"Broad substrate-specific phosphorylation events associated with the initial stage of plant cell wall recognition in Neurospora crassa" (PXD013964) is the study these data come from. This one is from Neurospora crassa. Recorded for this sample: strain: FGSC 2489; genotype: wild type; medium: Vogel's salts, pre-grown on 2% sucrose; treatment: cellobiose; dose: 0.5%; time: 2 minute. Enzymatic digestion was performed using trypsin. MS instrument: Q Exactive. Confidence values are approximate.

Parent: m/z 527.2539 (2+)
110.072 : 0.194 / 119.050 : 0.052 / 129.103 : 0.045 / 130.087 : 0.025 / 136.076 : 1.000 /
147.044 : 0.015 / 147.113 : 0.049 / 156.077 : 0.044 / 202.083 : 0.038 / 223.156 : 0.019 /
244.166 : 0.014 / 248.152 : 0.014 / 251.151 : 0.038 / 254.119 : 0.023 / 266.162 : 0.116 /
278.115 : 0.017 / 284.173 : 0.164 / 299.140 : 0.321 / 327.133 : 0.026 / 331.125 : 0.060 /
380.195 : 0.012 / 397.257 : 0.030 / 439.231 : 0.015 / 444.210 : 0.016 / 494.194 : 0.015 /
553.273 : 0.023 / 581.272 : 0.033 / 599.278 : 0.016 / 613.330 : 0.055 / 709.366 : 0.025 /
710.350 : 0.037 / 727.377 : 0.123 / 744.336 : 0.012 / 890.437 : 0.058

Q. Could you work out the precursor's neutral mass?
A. 1052.493 Da, calculated as (m/z − 1.00728) × 2.

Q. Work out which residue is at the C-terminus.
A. Lysine (K)

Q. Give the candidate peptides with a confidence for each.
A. YYNSEIHK - 99%

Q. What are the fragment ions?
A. 147.113 y1, 284.173 y2, 397.257 y3, 613.330 y5, 727.377 y6, 890.437 y7, 327.133 b2, 129.103 y1-H2O, 130.087 y1-NH3, 266.162 y2-H2O, 709.366 y6-H2O, 710.350 y6-NH3, 299.140 a2, 202.083 internal NS, 223.156 internal IH-CO, 251.151 internal IH, 278.115 internal YN, 331.125 internal NSE, 380.195 internal EIH, 444.210 internal NSEI, 110.072 imm. H, 136.076 imm. Y

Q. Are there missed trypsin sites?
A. There are none.

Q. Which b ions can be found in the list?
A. b2.